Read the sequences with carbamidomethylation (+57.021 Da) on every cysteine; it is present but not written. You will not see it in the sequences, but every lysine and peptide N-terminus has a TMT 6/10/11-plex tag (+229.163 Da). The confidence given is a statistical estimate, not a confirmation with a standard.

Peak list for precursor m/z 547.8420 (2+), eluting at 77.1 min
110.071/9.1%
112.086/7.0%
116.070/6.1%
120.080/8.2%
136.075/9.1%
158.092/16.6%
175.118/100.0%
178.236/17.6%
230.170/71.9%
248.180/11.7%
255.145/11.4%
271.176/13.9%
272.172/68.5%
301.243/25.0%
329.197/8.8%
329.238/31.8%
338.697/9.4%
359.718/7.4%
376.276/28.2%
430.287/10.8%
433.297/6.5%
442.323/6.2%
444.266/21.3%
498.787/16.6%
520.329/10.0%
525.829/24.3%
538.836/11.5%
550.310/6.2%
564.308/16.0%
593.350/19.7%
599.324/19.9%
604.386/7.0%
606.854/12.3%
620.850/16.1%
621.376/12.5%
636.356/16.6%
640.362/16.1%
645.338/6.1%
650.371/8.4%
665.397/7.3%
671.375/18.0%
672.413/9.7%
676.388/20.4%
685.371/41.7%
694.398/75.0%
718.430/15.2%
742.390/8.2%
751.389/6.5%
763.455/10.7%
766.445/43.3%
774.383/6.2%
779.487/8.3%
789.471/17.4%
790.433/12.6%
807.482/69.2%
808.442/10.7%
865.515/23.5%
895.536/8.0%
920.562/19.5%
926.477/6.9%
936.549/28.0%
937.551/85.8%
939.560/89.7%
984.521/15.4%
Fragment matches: [(175.118, "y1"), (665.397, "y5"), (766.445, "y6"), (329.238, "b1"), (430.287, "b2"), (593.350, "b3"), (694.398, "b4"), (807.482, "b5"), (920.562, "b6"), (158.092, "y1-NH3"), (271.176, "y2-NH3"), (676.388, "b4-H2O"), (789.471, "b5-H2O"), (301.243, "a1"), (779.487, "a5"), (538.836, "p-H2O(2+)"), (112.086, "imm R-NH3"), (136.075, "imm Y"), (230.170, "tag ion")]
Candidate sequences:
1. VTYTLLR | confident, 99%
Chemical formula: C48[13C]4H88N11[15N]O13
Calculated mass: 1093.6698 Da
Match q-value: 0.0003
Source protein: Anion exchange protein (SLC4A4, A0ABI7XV37)
Residues: 239-245
Organism: Felis catus
Observed mass: 1093.669 Da
Residues whose order the peaks leave open: none

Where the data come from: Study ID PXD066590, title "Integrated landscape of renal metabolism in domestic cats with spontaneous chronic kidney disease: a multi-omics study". The analysed material came from Felis catus. Sample conditions: material: kidney cortex. Proteins were digested with trypsin. Source instrument: Orbitrap Fusion Lumos.